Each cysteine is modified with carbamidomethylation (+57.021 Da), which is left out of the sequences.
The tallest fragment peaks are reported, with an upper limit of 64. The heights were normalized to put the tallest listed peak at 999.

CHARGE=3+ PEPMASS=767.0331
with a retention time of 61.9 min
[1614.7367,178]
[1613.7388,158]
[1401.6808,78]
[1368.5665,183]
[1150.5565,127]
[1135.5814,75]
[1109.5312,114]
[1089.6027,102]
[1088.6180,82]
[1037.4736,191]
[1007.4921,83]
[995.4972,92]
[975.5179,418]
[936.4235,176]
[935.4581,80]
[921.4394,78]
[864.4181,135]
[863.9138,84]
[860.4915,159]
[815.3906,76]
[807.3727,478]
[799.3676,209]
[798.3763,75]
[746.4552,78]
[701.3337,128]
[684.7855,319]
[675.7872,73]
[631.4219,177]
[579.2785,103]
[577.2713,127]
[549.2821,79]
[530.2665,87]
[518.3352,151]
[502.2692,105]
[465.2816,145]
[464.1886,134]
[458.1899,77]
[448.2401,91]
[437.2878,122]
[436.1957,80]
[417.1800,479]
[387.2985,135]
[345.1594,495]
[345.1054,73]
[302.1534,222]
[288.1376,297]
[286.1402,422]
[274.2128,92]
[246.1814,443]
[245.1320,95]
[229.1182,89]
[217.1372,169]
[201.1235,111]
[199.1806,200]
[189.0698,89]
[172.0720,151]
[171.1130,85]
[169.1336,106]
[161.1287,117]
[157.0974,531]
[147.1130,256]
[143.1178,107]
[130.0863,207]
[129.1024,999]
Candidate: [Carbamyl]-IMGLDLPDGGHLTHGYMSDVK
Posterior probability: 99%
Elemental formula: C99H155N27O32S2; Calculated monoisotopic mass: 2298.0773 Da; Error: +0.1 ppm; Matched intensity: 62%
Labelled peaks:
| m/z | ion |
|---|---|
| 129.1024 | a1+ |
| 157.0974 | b1+ |
| 345.1594 | b3+ |
| 417.1800 | internal-MGLD |
| 807.3727 | y15++ |
| 246.1814 | y2+ |
| 286.1402 | internal-GLD |
| 288.1376 | b2+ |
| 147.1130 | y1+ |
| 302.1534 | internal-MGL |
| 799.3676 | y7+ |
| 130.0863 | y1-NH3+ |
| 1037.4736 | y9+ |
| 1614.7367 | y15+ M+1 |
| 936.4235 | y8+ |
| 1613.7388 | y15+ |
| 864.4181 | y16++ M+1 |
| 464.1886 | internal-PDGGH |
| 701.3337 | y13++ |
| 577.2713 | internal-PDGGHL |
| 1150.5565 | y10+ |
| 201.1235 | internal-LD-CO |
| 143.1178 | internal-GL-CO |
| 579.2785 | y5+ |
| 448.2401 | y4+ |
| 189.0698 | internal-MG |
| 229.1182 | internal-LD |
| 171.1130 | internal-GL |
| 863.9138 | y16++ |

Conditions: The origin of the sample is Homo sapiens. The sample: clinical group: histologically normal; time: adult; material: monocytes; extract: basic reversed-phase peptide fractionation; method: basic reversed-phase fractionation, LTQ Orbitrap Elite; fraction: 19. The proteins were cleaved with trypsin. MS2 fragmentation method: HCD.